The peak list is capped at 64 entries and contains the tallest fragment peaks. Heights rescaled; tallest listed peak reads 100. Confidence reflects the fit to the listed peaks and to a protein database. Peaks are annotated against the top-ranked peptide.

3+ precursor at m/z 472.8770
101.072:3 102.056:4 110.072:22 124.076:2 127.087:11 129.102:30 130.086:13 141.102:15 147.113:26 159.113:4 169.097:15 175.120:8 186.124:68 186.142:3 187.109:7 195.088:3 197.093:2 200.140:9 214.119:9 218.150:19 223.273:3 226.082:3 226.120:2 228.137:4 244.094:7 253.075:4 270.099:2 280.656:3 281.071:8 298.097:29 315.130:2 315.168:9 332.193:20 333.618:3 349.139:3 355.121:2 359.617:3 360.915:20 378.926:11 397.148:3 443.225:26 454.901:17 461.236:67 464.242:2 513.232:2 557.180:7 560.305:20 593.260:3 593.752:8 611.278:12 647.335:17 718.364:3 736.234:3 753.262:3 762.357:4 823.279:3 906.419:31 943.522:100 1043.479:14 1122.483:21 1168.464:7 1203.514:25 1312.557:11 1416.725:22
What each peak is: 102.056: imm(E); 110.072: imm(H); 129.102: y(1)-H2O+; 130.086: y(1)-NH3+; 147.113: y(1)+; 159.113: int(SV-CO); 169.097: int(SV-H2O); 186.124: a(2)+; 187.109: int(SV); 195.088: int(HG); 197.093: b(2)-NH3+; 200.140: y(2)-H2O+; 214.119: b(2)+; 218.150: y(2)+; 226.082: int(EN-H2O); 244.094: int(EN); 280.656: y(5)++; 298.097: int(C[Carbamidomethyl]H); 315.130: int(ENA); 315.168: y(3)-NH3+; 332.193: y(3)+; 355.121: int(C[Carbamidomethyl]HG); 397.148: int(HGSD); 443.225: y(4)-H2O+; 461.236: y(4)+; 513.232: y(10)-H2O++; 560.305: y(5)+; 647.335: y(6)+; 753.262: b(7)-NH3+; 762.357: y(7)+; 906.419: y(9)+; 1043.479: y(10)+; 1203.514: y(11)+
Best candidate: NVC[Carbamidomethyl]HGSDSVENAK (0.99)
Modifications: carbamidomethylation on C3; Calculated mass: 1415.6099 Da; Observed mass: 1415.609 Da; Order not shown by the fragments: N1-V2, G5-S6

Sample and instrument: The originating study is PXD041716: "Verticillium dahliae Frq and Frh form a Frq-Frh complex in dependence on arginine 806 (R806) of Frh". Sample organism: Verticillium dahliae JR2. Protein digestion was performed with trypsin. Recorded on Q Exactive HF. Fragments with a clear isotope pattern were recalculated as singly charged ions.